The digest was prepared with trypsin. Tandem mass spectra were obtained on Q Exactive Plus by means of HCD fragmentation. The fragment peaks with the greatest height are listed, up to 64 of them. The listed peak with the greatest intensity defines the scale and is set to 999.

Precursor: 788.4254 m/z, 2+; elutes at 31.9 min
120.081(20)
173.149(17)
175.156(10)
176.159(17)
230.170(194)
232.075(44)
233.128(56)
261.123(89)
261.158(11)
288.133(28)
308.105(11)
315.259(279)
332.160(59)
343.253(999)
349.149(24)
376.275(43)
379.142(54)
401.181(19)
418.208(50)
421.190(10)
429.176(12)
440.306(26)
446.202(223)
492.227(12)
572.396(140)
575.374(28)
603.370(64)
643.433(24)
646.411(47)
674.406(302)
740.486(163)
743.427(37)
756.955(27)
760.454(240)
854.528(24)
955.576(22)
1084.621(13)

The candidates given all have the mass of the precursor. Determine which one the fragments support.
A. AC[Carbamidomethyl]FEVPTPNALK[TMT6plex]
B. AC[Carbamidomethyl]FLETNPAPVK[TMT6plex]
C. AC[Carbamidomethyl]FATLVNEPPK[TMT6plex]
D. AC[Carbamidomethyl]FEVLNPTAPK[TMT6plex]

AC[Carbamidomethyl]FLETNPAPVK[TMT6plex], labeled B. Ion matches (b and y): 3 for A, 10 for B, 3 for C and 3 for D.

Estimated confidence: secure, 99%
Fragment assignments: 120.081 [F immonium], 230.170 [cleaved tag], 232.075 [b2], 376.275 [y1], 379.142 [b3], 492.227 [b4], 572.396 [y3], 643.433 [y4], 740.486 [y5], 854.528 [y6], 955.576 [y7], 1084.621 [y8]